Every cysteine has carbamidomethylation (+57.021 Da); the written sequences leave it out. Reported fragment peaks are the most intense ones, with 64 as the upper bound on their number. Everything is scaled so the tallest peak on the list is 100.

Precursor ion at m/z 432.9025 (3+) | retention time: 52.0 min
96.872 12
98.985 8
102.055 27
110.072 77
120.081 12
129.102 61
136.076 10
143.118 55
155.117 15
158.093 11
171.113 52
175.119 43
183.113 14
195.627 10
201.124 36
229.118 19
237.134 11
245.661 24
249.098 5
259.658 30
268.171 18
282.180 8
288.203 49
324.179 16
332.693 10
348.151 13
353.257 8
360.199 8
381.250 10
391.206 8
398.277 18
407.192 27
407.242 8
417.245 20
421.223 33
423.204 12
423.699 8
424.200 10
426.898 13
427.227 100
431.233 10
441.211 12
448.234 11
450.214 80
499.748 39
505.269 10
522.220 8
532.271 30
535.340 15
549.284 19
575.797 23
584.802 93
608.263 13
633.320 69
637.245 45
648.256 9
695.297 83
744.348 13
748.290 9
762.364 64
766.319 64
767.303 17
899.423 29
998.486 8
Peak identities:
| m/z | ion |
|---|---|
| 102.055 | imm. E |
| 110.072 | imm. H |
| 143.118 | AV-CO internal |
| 158.093 | y1-NH3 |
| 171.113 | AV internal |
| 175.119 | y1 |
| 183.113 | b2-NH3 |
| 237.134 | VH internal |
| 259.658 | b5-NH3(2+) |
| 268.171 | b5(2+) |
| 282.180 | b3-NH3 |
| 288.203 | y2 |
| 324.179 | b6-NH3(2+) |
| 332.693 | b6(2+) |
| 381.250 | b4-NH3 |
| 398.277 | b4 |
| 407.242 | AVVH internal |
| 417.245 | y3 |
| 426.898 | precursor-H2O(3+) |
| 427.227 | precursor-NH3(3+) |
| 441.211 | y7-H2O(2+) |
| 450.214 | y7(2+) |
| 499.748 | y8(2+) |
| 532.271 | y4 |
| 535.340 | b5 |
| 549.284 | y9(2+) |
| 575.797 | y10-H2O(2+) |
| 584.802 | y10(2+) |
| 633.320 | y5 |
| 744.348 | y6-H2O |
| 762.364 | y6 |
| 899.423 | y7 |
| 998.486 | y8 |
Shortlist: {"KAVVHETDELR": "99%"}
Calculated mass: 1295.6834 Da
Error: +1.8 ppm
Backbone bonds with an ion: 10 of 10
Measured neutral mass: 1295.686 Da

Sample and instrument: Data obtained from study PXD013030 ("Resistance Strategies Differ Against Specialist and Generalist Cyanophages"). Experimental condition: organism: Synechococcus; treatment: cyanophage infection. The proteins were cleaved with trypsin. Fragment spectra were generated by HCD and measured on Q Exactive.